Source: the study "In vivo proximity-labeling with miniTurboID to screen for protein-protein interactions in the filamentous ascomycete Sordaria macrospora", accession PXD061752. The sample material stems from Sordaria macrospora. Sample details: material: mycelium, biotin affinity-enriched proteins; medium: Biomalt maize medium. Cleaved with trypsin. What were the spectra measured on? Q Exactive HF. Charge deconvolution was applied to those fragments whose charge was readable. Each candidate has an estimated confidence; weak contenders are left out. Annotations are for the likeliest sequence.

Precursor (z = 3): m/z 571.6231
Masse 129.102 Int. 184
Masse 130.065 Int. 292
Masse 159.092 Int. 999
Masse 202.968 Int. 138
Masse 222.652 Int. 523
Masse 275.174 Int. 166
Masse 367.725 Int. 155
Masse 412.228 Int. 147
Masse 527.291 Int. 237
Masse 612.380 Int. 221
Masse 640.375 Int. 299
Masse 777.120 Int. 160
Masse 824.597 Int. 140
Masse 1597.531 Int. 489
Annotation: y3 275.174, y4 412.228, b4 527.291, b5 640.375, y1-H2O 129.102, a5 612.380, imm(W) 159.092
Peptide call: LREQIWEM(ox)QAHAGK
Probability: 0.90
Molecular formula: C74H117N23O22S; Monoisotopic mass: 1711.8464 Da; Backbone bonds with an ion: 4 of 13; Source protein: Uncharacterized protein (SMACR_05559, A0A8S8ZTV1); Protein's organism: Sordaria macrospora; Order taken from the database: L1-Q4, W6-A10, A12-K14